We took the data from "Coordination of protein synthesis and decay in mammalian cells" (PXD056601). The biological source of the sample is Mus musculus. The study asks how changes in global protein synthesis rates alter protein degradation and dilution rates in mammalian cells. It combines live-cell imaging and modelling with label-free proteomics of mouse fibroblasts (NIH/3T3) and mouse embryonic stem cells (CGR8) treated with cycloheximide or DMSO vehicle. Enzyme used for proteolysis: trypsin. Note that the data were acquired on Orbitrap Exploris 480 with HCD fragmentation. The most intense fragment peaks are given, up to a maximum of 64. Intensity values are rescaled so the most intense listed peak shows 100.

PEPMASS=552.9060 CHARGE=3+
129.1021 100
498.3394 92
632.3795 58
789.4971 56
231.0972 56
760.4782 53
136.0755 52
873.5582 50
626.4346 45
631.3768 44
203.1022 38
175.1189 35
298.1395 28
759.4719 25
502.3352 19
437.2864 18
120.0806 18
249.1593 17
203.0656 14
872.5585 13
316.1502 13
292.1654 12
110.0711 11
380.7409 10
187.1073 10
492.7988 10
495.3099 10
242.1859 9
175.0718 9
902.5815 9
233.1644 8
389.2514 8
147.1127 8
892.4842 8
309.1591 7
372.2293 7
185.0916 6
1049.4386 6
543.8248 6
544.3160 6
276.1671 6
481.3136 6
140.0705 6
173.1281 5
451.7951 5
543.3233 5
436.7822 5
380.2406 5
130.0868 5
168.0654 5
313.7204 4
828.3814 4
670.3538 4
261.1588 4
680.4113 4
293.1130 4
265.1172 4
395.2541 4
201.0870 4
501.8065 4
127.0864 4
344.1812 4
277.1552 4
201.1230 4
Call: LYEAMC[+57.0215]EFHEAEK
Chance of being right: 90%
Modifications: carbamidomethylation on C6
Chemical formula: C72H105N17O24S2
Theoretical neutral mass: 1655.6960 Da
Mass error: +0.1 ppm
Backbone bonds with an ion: 3 of 12
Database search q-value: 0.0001
Source protein: RNA polymerase-associated protein CTR9 homolog (Ctr9, Q62018)
Position in protein: 506-518
Observed mass: 1655.696 Da
Assigned peaks:
110.0711  immonium H
120.0806  immonium F
129.1021  y1-H2O
130.0868  y1-NH3
136.0755  immonium Y
147.1127  y1
249.1593  a2
277.1552  b2
298.1395  y5-H2O^2
1049.4386  y8
Another precursor seems to contribute: TELKELLTR (2+), giving y1 175.1189, b2 231.0972, y2 276.1671, b3 344.1812, y3 389.2514, y4 502.3352, y5 631.3768, y6 759.4719, y7 872.5585